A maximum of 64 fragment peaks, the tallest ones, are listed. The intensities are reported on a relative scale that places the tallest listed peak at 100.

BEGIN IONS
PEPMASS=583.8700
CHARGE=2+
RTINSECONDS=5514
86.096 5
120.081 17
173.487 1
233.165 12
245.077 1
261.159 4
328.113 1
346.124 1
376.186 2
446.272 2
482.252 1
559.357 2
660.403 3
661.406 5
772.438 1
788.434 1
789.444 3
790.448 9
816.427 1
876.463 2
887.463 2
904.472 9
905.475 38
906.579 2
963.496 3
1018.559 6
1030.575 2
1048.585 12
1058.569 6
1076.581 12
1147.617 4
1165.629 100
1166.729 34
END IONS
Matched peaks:
precursor: 1166.729
Imm-L/I: 86.096
Imm-F: 120.081
Interpretation: RLLKYLFTL
Assignment confidence: 60%
Neutral mass: 1165.725 Da
Probable second peptide in the scan: FLDETLRSLA [z=2] - b(2) 261.159, b(3) 376.186, y(4) 446.272, y(5) 559.357, y(6) 660.403, y(7) 789.444, y(8) 904.472

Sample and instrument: The sample analysed here came from Homo sapiens. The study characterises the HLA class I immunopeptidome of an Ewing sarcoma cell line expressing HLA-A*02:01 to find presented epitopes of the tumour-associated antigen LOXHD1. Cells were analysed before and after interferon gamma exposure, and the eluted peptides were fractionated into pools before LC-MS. These peptides were analyzed without prior protease digestion. The measurements were made on Orbitrap Fusion.